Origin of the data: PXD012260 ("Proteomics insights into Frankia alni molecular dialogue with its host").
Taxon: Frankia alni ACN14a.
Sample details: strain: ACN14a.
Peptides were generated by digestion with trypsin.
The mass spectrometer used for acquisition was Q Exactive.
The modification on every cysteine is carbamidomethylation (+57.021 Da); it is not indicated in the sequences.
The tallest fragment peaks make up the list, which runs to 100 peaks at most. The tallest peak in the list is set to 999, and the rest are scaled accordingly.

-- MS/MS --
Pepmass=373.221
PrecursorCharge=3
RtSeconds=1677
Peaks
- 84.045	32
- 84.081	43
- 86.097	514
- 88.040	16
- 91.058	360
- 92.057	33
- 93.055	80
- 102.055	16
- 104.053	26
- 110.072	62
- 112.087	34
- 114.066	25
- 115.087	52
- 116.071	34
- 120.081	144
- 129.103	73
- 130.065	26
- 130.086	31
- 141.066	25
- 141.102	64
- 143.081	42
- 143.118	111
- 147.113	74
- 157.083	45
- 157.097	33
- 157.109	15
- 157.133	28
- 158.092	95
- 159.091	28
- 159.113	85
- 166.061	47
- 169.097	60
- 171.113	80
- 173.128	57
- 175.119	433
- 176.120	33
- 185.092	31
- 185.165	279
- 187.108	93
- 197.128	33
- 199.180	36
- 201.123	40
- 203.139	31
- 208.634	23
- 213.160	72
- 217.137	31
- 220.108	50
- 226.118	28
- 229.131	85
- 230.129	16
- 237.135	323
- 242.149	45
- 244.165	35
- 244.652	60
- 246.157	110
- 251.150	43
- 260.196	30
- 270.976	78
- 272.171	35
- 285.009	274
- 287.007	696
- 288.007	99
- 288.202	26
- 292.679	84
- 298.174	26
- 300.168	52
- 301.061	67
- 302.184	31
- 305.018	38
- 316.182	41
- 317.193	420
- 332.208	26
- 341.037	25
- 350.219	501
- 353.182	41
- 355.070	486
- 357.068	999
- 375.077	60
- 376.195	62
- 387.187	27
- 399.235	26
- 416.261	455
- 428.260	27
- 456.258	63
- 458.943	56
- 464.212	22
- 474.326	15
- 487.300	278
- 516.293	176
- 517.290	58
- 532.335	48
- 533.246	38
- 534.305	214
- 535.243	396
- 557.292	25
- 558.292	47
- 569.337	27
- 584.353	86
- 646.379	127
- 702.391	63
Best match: VHLPSPAVAAR, 99%
Mods: none
Formula: C50H84N16O13
Intensity explained: 39%
Precursor neutral mass: 1116.641 Da
Order taken from the database: V1-H2, P4-S5
Labelled peaks:
86.097: immonium L/I
110.072: immonium H
112.087: immonium R-NH3
157.109: y1-H2O
158.092: y1-NH3
175.119: y1
176.120: y1 isotope
208.634: y4++
229.131: y2-NH3
237.135: b2
242.149: int. AVA
246.157: y2
292.679: y6++
298.174: int. LPS
300.168: y3-NH3
316.182: b6++
317.193: y3
332.208: b3-H2O
350.219: b3
353.182: int. PSPA
399.235: y4-NH3
416.261: y4
487.300: y5
516.293: b5-H2O
534.305: b5
584.353: y6
702.391: b7